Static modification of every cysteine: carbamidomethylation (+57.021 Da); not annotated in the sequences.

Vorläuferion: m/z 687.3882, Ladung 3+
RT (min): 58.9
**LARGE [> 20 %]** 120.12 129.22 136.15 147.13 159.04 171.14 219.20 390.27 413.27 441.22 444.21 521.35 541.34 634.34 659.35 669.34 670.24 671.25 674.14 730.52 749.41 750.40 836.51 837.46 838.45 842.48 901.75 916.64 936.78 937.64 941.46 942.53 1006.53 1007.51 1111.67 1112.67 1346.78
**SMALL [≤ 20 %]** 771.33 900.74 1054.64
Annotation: 129.22 = y1-18, 136.15 = imm. Y, 147.13 = y1, 171.14 = b2-18, 674.14 = y11(2+), 730.52 = y12(2+) or b13(2+), 836.51 = y14(2+), 936.78 = y16(2+), 1346.78 = y11
Putative peptide: TSAELVLPIKEDYIIEVK
Certainty: very likely, 90%
Molecular formula: C95H158N20O30
Theoretical neutral mass: 2059.1453 Da
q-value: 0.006
Protein: Contactin-3 (CNTN3, Q9P232)
Protein positions: 958-975
Protein's organism: Homo sapiens
Residues whose order the peaks leave open: T1-S2, A3-E4, L5-L7, P8-V17

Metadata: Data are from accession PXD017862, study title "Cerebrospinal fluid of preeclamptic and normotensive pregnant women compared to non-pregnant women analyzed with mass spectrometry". Taxonomy: Homo sapiens. Experimental condition: material: cerebrospinal fluid; clinical group: preeclampsia. The peptides result from digestion with trypsin. Acquired on Orbitrap Fusion Lumos. Expect fragment mass errors of up to 0.5 m/z.